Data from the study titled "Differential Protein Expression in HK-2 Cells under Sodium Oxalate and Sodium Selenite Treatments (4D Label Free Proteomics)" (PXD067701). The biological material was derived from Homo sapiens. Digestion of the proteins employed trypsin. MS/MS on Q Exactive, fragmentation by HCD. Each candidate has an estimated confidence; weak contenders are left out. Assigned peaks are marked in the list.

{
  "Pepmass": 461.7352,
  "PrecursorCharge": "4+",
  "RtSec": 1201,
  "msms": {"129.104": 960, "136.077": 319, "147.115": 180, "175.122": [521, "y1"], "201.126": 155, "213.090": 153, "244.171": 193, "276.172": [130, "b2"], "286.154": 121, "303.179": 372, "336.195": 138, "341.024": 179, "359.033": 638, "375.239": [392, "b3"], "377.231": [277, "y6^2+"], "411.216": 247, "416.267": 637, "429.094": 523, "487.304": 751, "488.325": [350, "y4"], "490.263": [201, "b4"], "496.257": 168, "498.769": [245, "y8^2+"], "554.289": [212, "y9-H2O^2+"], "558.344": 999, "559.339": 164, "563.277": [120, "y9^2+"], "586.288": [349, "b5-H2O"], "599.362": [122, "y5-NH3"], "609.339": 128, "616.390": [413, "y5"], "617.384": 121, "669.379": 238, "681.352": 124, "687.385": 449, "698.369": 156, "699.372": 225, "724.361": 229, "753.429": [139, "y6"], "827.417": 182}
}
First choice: FKVDNDENEHQLSLR (high)
Precursor mass error: +13.9 ppm
Backbone bonds with an ion: 9 of 14
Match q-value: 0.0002
Species: Homo sapiens
Neutral mass: 1842.912 Da